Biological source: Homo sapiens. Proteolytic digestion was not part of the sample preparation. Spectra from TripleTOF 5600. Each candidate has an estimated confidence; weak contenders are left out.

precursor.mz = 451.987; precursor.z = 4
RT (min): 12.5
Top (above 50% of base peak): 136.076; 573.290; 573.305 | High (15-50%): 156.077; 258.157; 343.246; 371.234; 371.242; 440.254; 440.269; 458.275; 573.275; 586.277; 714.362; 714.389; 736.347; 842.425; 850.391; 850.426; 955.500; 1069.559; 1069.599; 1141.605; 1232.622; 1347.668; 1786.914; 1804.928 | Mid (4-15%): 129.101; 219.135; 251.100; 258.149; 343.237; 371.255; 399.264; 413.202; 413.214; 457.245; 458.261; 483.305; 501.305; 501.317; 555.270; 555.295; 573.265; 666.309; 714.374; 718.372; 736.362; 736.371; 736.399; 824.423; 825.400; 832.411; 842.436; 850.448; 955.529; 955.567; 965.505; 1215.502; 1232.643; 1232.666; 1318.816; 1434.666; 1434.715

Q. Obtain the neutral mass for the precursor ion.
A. Result 1803.919 Da; calc: (m/z − 1.00728) × 4.

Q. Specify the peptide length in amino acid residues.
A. Number of residues: 15.

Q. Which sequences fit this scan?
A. RTLSDYNIQKESTLH
Assignment confidence: confident, 99%
Close rivals: nothing close

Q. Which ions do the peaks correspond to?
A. 156.077 [y1], 457.245 [y4], 586.277 [y5], 714.374 [y6], 842.436 [y7], 955.529 [y8], 1069.559 [y9], 1232.622 [y10], 1347.668 [y11], 1434.666 [y12], 258.157 [b2], 371.242 [b3], 458.275 [b4], 573.305 [b5], 736.362 [b6], 850.391 [b7], 718.372 [b12^2], 825.400 [b14^2], 824.423 [y7-H2O], 413.214 [y7-NH3^2], 440.269 [b4-H2O], 555.295 [b5-H2O], 832.411 [b7-H2O], 666.309 [b11-NH3^2], 343.246 [a3], 1804.928 [p], 258.149 [int KE], 136.076 [Y immonium]

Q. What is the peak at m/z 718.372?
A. The signal at m/z 718.372 is annotated b12^2: the first 12 residues (RTLSDYNIQKES), charge 2+.

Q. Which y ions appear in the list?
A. y1, y4, y5, y6, y7, y8, y9, y10, y11 and y12.

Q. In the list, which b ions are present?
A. b2, b3, b4, b5, b6, b7, b12 and b14.